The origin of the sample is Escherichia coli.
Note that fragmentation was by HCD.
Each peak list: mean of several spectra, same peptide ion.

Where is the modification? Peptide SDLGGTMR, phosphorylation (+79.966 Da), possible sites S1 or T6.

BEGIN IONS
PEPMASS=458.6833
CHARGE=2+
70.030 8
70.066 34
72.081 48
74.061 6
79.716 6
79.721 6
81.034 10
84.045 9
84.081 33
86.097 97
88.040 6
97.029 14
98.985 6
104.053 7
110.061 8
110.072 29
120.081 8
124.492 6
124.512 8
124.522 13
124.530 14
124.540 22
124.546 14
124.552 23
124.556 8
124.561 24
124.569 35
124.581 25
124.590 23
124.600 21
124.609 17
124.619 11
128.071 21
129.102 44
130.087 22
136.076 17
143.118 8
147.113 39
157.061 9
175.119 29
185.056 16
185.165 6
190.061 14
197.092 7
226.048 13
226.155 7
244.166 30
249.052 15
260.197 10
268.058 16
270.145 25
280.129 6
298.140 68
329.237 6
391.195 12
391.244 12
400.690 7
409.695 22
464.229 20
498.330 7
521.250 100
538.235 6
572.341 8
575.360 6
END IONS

y(4) at 464.229 and y(5) at 521.250 can be explained by S1 but not by T6. S(ph)DLGGTMR, modified at S1.

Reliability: confident, 99%
Peak assignments: y(1) +R 175.119, y(4) +GTM 464.229, y(5) +G 521.250, b(2)-98 185.056, b(3)-98 298.140, parent-98^2 409.695, imm. T 74.061, imm. L/I 86.097, imm. D 88.040, imm. M 104.053